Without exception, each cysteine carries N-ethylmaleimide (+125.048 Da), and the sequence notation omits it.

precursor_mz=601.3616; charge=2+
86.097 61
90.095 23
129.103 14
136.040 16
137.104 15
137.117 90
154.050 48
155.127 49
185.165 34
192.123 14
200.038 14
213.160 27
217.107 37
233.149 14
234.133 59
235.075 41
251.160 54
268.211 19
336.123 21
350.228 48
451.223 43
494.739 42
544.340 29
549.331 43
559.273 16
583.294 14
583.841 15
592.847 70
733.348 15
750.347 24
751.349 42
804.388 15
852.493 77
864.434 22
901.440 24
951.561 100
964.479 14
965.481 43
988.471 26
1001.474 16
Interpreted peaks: 155.127 = y1; 268.211 = y2; 852.493 = y7; 951.561 = y8; 544.340 = y9++; 251.160 = b2; 350.228 = b3; 137.117 = y1-H2O; 233.149 = b2-H2O; 234.133 = b2-NH3; 592.847 = precursor-NH3++; 86.097 = immonium L/I
Candidates, best first:
- NK[Label:13C(6)15N(2)]VENVELIK[Label:13C(6)15N(2)] [firm, 99%]
Modifications: a heavy SILAC label on K2 and a heavy SILAC label on K10
Calculated mass: 1200.7049 Da
Error: +3.1 ppm
Intensity explained: 48%
Taxon: Drosophila melanogaster
Observed mass: 1200.709 Da
Stretches of unproven order: E4-L8

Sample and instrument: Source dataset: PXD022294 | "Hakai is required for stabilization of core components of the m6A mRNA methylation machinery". The biological source of the sample is Drosophila melanogaster. Sample conditions: strain: S2R+; material: cells; silac mix: Hakai knockdown (heavy) vs lacZ control knockdown (light), forward. Digestion was done with trypsin. Mass spectrometer Q Exactive Plus, fragmentation HCD.